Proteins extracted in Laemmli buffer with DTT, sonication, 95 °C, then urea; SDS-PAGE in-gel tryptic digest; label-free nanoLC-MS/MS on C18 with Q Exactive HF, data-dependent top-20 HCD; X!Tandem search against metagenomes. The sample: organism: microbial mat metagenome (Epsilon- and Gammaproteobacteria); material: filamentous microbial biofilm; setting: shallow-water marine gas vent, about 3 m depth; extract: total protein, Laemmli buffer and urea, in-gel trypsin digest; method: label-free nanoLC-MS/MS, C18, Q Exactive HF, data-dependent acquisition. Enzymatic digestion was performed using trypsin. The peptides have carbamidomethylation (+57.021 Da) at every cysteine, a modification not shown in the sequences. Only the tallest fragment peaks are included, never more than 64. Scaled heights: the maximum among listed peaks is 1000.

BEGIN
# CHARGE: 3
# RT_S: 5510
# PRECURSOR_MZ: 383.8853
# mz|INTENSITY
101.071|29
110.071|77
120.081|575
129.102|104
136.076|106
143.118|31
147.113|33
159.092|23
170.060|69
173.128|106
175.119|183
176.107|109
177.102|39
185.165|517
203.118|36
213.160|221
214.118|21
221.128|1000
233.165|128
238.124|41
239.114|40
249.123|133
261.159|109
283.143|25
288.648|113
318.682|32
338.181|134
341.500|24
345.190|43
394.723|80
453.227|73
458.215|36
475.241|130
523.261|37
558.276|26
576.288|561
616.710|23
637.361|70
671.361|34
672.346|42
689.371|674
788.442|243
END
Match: TFLVITHYR [almost certain]
Elemental formula: C55H84N14O13
Calculated monoisotopic mass: 1148.6342 Da
Precursor error: -0.1 ppm
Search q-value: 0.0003
Measured neutral mass: 1148.634 Da
Stretches of unproven order: T1-F2
Peak identities: 221.128 [a2], 689.371 [y5], 120.081 [immonium F], 576.288 [y4], 185.165 [int(LV-CO)], 788.442 [y6], 213.160 [int(LV)], 175.119 [y1], 338.181 [y2], 249.123 [b2], 475.241 [y3], 233.165 [int(FL-CO)], 288.648 [y4++], 261.159 [int(FL)], 136.076 [immonium Y], 394.723 [y6++], 110.071 [immonium H], 345.190 [y5++], 672.346 [y5-NH3], 238.124 [y3++], 239.114 [int(TH)], 458.215 [y3-NH3], 671.361 [y5-H2O], 558.276 [y4-H2O]